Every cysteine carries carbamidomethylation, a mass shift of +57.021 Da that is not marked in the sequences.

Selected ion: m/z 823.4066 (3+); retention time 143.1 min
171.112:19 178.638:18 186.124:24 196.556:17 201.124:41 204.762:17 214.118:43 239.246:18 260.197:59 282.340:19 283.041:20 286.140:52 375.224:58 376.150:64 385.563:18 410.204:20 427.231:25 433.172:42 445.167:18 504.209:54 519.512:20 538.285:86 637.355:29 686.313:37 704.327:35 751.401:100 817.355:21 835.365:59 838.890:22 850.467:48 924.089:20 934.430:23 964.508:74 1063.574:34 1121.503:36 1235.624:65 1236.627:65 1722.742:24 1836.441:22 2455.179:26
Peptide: AGPYDSIMVADIGDVNVNVYDLK (99%)
Monoisotopic mass: 2467.1941 Da
Bonds covered: 13 of 22
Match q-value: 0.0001
Protein match: Agmatinase (putative) (AGMAT, A0A671TGI2)
Location: 119-141
Protein's organism: Sparus aurata
Measured neutral mass: 2467.198 Da
Residues the ladder does not order: A1-D5, S6-I7, A10-I12, G13-D14, L22-K23
Peak annotations: [(751.401, "y6"), (538.285, "y4"), (964.508, "y8"), (1236.627, "y11 13C"), (1235.624, "y11"), (376.150, "internal PYD"), (835.365, "b8"), (260.197, "y2"), (375.224, "y3"), (504.209, "b5"), (286.140, "internal VAD"), (850.467, "y7"), (214.118, "internal VN"), (433.172, "internal GPYD"), (201.124, "internal SI"), (686.313, "b7-H2O"), (704.327, "b7"), (1063.574, "y9"), (637.355, "y5"), (427.231, "internal VNVN"), (186.124, "internal VN-CO"), (934.430, "b9"), (817.355, "b8-H2O"), (171.112, "internal VA")]

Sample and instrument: This sample is of Sparus aurata origin. Sample conditions: material: liver; trial: overcrowding; time: 54 days. The protease used was trypsin. The measurements were made on Q Exactive.